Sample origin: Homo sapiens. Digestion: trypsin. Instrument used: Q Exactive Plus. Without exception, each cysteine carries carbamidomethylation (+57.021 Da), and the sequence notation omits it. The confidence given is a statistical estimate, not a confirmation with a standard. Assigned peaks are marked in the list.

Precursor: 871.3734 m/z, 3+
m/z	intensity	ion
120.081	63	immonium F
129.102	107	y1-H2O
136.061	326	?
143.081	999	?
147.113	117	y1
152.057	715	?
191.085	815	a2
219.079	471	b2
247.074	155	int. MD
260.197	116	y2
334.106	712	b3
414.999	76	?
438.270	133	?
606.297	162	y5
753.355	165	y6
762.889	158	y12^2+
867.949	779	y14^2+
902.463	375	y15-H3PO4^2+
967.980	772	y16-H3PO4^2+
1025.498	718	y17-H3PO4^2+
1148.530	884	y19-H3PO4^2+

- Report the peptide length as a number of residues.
  21 residues long.

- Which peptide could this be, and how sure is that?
  1. SMDMDMS[Phospho]PLRPQNYLFGCELK - 99%

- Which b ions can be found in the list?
  b2 and b3.